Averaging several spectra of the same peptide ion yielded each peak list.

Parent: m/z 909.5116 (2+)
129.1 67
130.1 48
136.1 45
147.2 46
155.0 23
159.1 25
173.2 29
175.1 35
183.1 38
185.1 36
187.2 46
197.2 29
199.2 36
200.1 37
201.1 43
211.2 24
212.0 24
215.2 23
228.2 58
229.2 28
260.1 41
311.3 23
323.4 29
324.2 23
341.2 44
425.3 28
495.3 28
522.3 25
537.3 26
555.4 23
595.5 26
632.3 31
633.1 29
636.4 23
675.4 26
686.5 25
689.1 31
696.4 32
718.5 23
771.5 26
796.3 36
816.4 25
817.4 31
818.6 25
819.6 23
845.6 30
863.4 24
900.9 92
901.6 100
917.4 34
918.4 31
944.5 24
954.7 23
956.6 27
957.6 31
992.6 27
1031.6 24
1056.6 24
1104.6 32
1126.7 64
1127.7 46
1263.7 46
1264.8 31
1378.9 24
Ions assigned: 129.1 y1-H2O; 147.2 y1; 200.1 a2; 211.2 b2-NH3; 228.2 b2; 260.1 y2; 323.4 b3-H2O; 341.2 b3; 537.3 b5-H2O; 555.4 b5; 595.5 y5; 632.3 y11^2; 675.4 b6-NH3; 696.4 y6; 796.3 y14^2; 845.6 y15^2; 900.9 parent-H2O^2; 956.6 y8; 992.6 b9-NH3; 1104.6 b10-H2O; 1126.7 y10; 1127.7 y10 M+1; 1263.7 y11; 1264.8 y11 M+1; 1378.9 y12
Peptide: QVLVDHGLFLTTSFLK (99%)
Mods: none
Elemental formula: C86H136N20O23
Theoretical neutral mass: 1817.0087 Da
Bond coverage: 11 of 15

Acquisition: This one is from Zea mays. Fragmentation was carried out by HCD. Fragment masses are of low resolution, good to about 0.5 m/z.